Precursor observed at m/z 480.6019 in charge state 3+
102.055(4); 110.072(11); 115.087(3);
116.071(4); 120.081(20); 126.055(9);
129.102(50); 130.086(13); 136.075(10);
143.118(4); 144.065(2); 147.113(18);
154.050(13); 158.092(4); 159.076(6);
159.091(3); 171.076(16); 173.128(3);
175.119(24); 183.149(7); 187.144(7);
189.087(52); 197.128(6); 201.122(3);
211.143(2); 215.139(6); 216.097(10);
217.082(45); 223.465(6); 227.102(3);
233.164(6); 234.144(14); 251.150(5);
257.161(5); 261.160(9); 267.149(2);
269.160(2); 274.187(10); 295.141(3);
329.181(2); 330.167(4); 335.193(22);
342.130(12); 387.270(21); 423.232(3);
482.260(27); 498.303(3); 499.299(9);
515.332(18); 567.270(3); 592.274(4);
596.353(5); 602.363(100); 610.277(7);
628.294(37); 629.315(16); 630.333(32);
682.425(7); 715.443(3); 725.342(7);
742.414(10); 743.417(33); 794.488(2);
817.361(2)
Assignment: GTKPEDPLSQIVR
How sure: 0.99
Alternative assignments: none in contention
PTMs: none | Formula: C62H106N18O21 | Share of listed intensity explained: 33% | Cleavages seen: 8 of 12 | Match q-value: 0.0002 | Species: Verticillium dahliae | Stretches of unproven order: G1-T2, K3-D6
Peaks accounted for:
102.055(4) (imm. E); 110.072(11) (n/a); 115.087(3) (n/a);
116.071(4) (n/a); 120.081(20) (n/a); 126.055(9) (n/a);
129.102(50) (n/a); 130.086(13) (n/a); 136.075(10) (n/a);
143.118(4) (n/a); 144.065(2) (n/a); 147.113(18) (n/a);
154.050(13) (n/a); 158.092(4) (y1-NH3+); 159.076(6) (b2+);
159.091(3) (n/a); 171.076(16) (n/a); 173.128(3) (n/a);
175.119(24) (y1+); 183.149(7) (n/a); 187.144(7) (n/a);
189.087(52) (n/a); 197.128(6) (n/a); 201.122(3) (n/a);
211.143(2) (n/a); 215.139(6) (n/a); 216.097(10) (n/a);
217.082(45) (n/a); 223.465(6) (n/a); 227.102(3) (n/a);
233.164(6) (n/a); 234.144(14) (n/a); 251.150(5) (n/a);
257.161(5) (y2-NH3+); 261.160(9) (n/a); 267.149(2) (n/a);
269.160(2) (b3-H2O+); 274.187(10) (y2+); 295.141(3) (n/a);
329.181(2) (internal LSQ); 330.167(4) (n/a); 335.193(22) (n/a);
342.130(12) (internal PED); 387.270(21) (y3+); 423.232(3) (n/a);
482.260(27) (n/a); 498.303(3) (y4-NH3+); 499.299(9) (n/a);
515.332(18) (y4+); 567.270(3) (n/a); 592.274(4) (n/a);
596.353(5) (n/a); 602.363(100) (y5+); 610.277(7) (b6-H2O+);
628.294(37) (b6+); 629.315(16) (n/a); 630.333(32) (n/a);
682.425(7) (n/a); 715.443(3) (y6+); 725.342(7) (b7+);
742.414(10) (n/a); 743.417(33) (n/a); 794.488(2) (y7-H2O+);
817.361(2) (n/a)

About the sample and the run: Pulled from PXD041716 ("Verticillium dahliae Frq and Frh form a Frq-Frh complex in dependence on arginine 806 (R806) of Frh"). Species of origin: Verticillium dahliae JR2. Recorded for this sample: strain: JR2; material: mycelium; medium: simulated xylem medium; time: 2 days; extract: GFP pull-down eluate. Peptides were produced with trypsin as the protease. The instrument was Q Exactive HF. Fragment peaks have been charge-reduced to 1+ wherever their charge could be determined.